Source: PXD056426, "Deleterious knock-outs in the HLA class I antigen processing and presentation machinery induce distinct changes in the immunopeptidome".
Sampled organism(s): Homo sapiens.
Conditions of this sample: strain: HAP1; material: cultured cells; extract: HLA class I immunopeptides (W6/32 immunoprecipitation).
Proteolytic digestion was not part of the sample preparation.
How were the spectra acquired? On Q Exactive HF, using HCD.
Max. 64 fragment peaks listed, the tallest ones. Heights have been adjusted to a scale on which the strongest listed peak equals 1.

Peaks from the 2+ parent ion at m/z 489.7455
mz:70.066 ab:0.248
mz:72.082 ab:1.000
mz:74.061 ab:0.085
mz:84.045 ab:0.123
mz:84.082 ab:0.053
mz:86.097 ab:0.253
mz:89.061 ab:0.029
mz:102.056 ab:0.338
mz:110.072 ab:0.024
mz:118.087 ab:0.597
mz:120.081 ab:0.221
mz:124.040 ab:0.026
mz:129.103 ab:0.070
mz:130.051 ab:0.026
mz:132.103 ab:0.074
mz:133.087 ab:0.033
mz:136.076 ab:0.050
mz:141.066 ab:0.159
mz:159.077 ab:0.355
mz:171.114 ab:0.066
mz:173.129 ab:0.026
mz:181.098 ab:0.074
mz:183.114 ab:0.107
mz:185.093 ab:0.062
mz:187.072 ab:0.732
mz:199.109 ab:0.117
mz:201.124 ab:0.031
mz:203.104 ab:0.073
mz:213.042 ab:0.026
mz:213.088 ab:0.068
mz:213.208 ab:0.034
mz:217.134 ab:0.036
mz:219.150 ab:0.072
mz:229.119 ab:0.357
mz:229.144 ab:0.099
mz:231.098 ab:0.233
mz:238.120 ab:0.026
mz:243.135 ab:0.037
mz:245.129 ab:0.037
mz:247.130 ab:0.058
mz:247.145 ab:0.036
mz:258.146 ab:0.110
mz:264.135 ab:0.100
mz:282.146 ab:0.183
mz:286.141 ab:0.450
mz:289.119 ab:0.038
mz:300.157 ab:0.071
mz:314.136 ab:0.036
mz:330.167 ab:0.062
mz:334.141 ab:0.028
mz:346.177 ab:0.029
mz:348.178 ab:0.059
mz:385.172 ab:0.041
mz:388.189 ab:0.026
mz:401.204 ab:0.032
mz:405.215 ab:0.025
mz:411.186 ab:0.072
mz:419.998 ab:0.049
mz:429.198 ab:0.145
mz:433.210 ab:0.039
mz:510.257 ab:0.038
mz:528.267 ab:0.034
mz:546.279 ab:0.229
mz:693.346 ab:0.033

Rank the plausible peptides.
1. GEVFPTTEV [very high, 99%]

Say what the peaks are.
118.09 (y1), 247.13 (y2), 348.18 (y3), 546.28 (y5), 693.35 (y6), 187.07 (b2), 286.14 (b3), 433.21 (b4), 229.12 (y2-18), 330.17 (y3-18), 528.27 (y5-18), 159.08 (a2), 258.15 (a3), 405.22 (a4), 171.11 (int. PT-28), 181.10 (int. PT-18), 185.09 (int. TT-18), 199.11 (int. PT), 203.10 (int. TT), 213.09 (int. TE-18), 217.13 (int. FP-28), 219.15 (int. VF-28), 231.10 (int. TE), 245.13 (int. FP), 247.15 (int. VF), 282.15 (int. PTT-18), 300.16 (int. PTT), 346.18 (int. FPT), 429.20 (int. PTTE), 70.07 (Imm-P), 72.08 (Imm-V), 74.06 (Imm-T), 84.05 (Imm-E-18), 102.06 (Imm-E), 120.08 (Imm-F)

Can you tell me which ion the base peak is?
You are looking at Imm-V at m/z 72.082, which corresponds to the immonium ion of valine.

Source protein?
NBAS subunit of NRZ tethering complex (NBAS, A2RRP1), residues 1520 to 1528.